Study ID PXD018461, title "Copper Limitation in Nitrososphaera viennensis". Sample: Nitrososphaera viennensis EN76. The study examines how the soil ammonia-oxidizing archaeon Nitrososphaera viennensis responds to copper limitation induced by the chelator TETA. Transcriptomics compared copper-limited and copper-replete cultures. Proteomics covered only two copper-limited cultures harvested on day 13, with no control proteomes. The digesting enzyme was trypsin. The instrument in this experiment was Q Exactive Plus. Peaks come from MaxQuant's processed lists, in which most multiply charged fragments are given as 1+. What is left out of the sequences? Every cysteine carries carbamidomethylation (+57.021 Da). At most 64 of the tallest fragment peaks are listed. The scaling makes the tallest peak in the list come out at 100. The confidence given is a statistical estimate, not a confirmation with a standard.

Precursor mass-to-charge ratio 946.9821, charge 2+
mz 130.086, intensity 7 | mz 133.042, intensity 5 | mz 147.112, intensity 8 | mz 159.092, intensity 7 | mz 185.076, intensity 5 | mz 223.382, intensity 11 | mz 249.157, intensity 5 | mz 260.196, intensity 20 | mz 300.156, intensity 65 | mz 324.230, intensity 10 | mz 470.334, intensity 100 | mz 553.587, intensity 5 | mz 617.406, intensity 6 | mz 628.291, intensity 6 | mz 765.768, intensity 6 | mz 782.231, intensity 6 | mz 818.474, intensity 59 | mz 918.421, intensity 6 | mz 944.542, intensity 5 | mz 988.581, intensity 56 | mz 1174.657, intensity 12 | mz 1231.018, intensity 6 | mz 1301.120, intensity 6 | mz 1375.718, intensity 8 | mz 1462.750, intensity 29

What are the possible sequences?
{"ADIMSNSWGISNFPLLK": "confident, 99%"}

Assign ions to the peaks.
y1-NH3 = 130.086 | y1 = 147.112 | imm(W) = 159.092 | y2 = 260.196 | b3 = 300.156 | internal-PLL = 324.230 | y4 = 470.334 | y5 = 617.406 | y7 = 818.474 | y9 = 988.581 | y10 = 1174.657 | y12 = 1375.718 | y13 = 1462.750